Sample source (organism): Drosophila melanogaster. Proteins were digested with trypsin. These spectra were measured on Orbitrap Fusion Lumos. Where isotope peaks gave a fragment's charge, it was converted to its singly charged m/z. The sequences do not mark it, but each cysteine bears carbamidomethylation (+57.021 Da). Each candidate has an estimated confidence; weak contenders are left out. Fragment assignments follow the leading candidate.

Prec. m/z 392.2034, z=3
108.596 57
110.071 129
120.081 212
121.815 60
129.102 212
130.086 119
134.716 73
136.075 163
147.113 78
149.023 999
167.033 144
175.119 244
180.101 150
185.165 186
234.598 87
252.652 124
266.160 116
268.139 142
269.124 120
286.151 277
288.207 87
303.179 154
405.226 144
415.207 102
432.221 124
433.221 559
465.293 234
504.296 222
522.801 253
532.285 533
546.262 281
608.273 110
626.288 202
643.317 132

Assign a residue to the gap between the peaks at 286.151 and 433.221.
Observed 147.070, residue mass 147.068, matched to phenylalanine (F).

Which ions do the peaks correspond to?
y1	175.119
y2	303.179
y3	432.221
y4	546.262
y5	643.317
b2	286.151
b3	433.221
b4	532.285
y5-NH3	626.288
b2-H2O	268.139
b2-NH3	269.124
b3-H2O	415.207
a3	405.226
a4	504.296
immonium F	120.081

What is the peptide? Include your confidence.
ERFVPNEQR (99%)